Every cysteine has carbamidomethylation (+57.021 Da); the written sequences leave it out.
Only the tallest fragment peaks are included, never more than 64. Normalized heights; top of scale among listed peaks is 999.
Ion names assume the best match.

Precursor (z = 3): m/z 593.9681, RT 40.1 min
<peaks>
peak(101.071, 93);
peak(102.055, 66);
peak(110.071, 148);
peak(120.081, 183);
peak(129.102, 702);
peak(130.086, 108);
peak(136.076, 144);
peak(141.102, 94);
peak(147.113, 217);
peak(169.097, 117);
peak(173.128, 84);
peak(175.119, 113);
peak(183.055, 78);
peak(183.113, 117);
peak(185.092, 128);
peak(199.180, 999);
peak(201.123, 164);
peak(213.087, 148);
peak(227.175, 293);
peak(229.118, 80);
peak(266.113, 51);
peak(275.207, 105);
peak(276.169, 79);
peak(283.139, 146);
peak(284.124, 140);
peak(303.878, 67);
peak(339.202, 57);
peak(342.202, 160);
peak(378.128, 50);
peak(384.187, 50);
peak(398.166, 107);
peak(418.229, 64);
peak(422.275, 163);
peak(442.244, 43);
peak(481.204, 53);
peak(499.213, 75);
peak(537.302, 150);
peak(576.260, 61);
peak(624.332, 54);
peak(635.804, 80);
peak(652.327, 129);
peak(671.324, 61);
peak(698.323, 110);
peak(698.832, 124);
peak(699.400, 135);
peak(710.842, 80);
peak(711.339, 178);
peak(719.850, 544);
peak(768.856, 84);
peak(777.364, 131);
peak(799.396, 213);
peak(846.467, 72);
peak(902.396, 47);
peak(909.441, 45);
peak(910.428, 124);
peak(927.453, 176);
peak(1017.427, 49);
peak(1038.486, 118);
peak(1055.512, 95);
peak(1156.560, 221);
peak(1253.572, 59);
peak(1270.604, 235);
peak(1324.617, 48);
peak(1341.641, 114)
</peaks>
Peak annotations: 147.113 is y(1), 275.207 is y(2), 422.275 is y(3), 537.302 is y(4), 652.327 is y(5), 799.396 is y(6), 927.453 is y(7), 1055.512 is y(8), 1156.560 is y(9), 1270.604 is y(10), 635.804 is y(10)++, 1341.641 is y(11), 671.324 is y(11)++, 719.850 is y(12)++, 777.364 is y(13)++, 227.175 is b(2), 342.202 is b(3), 624.332 is b(6), 129.102 is y(1)-H2O, 130.086 is y(1)-NH3, 909.441 is y(7)-H2O, 910.428 is y(7)-NH3, 1038.486 is y(8)-NH3, 1253.572 is y(10)-NH3, 1324.617 is y(11)-NH3, 710.842 is y(12)-H2O++, 711.339 is y(12)-NH3++, 768.856 is y(13)-NH3++, 199.180 is a(2), 141.102 is internal PA-CO, 169.097 is internal PA, 185.092 is internal DP-CO, 201.123 is internal LD-CO, 213.087 is internal DP, 229.118 is internal LD, 276.169 is internal FK, 283.139 is internal PAN, 284.124 is internal DPA, 378.128 is internal FDD, 384.187 is internal PANT, 398.166 is internal DPAN, 101.071 is immonium Q, 120.081 is immonium F
Assignment: LLDPANTQQFDDFKK [99%]
Formula: C80H122N20O26
Precursor mass error: -0.8 ppm
Bonds covered: 13 of 14
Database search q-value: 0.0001
Species: Homo sapiens
Observed mass: 1778.882 Da
Order taken from the database: none

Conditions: The biological material was derived from Homo sapiens. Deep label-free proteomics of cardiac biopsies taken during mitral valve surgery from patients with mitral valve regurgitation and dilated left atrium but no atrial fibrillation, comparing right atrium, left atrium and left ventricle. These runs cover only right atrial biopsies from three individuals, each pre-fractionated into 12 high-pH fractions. The sample: material: right atrium biopsy; clinical group: mitral valve regurgitation; fraction: 3. The peptides result from digestion with trypsin. Fragmentation was carried out by HCD, with Q Exactive as the instrument.